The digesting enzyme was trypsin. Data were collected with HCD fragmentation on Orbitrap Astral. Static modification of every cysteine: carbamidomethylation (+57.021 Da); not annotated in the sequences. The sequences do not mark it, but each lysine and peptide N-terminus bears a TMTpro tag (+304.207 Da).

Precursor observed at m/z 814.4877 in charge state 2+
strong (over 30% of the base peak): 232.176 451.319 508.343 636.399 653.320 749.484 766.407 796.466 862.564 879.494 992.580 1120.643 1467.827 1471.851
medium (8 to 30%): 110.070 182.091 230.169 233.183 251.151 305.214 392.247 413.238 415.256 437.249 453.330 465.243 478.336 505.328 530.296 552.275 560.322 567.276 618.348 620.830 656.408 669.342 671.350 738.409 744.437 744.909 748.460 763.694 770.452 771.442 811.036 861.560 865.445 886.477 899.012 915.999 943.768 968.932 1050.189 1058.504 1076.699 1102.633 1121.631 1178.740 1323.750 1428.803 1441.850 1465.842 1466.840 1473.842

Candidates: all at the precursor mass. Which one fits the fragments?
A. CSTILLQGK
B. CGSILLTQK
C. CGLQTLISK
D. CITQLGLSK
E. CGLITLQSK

Option: A; peptide: CSTILLQGK.

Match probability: 99%
Fragment assignments: 305.214 = tag ion, 415.256 = int STIL, 437.249 = a1, 451.319 = y1, 465.243 = b1, 508.343 = y2, 552.275 = b2, 636.399 = y3, 653.320 = b3, 738.409 = a4, 749.484 = y4, 766.407 = b4, 862.564 = y5, 879.494 = b5, 992.580 = b6, 1076.699 = y7, 1102.633 = b7-H2O, 1120.643 = b7